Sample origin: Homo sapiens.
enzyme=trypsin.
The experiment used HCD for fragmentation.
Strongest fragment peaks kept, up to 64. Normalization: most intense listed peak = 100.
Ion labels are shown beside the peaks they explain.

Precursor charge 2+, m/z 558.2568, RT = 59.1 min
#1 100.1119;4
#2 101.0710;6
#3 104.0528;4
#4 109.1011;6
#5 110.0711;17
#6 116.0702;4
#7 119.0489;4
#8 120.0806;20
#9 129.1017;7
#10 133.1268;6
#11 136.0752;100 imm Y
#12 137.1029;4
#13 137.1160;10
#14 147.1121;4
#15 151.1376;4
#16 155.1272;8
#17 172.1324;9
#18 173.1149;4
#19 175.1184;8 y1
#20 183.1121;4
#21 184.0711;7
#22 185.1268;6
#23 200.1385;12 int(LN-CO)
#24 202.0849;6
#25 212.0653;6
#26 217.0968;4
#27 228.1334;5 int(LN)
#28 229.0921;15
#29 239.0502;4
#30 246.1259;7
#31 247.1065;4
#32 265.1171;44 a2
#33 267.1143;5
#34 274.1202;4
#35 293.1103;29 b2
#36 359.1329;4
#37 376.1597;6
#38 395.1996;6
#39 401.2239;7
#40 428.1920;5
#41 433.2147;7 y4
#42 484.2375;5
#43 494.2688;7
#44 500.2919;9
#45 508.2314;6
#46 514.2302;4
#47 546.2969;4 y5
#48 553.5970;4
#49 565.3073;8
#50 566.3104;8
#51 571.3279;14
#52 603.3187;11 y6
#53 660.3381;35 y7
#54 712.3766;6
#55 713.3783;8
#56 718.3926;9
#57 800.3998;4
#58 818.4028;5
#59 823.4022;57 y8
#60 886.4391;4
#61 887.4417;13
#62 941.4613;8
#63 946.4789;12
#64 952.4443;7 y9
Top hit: YQ(deam)YGGLNSGR
Conf.: 99%
Chemical formula: C48H70N14O17; Backbone bonds with an ion: 7 of 9; Source protein: Serine/threonine-protein phosphatase PP1-beta catalytic subunit (PPP1CB, P62140); Residues: 304-313; Organism: Homo sapiens; Order not shown by the fragments: N7-G9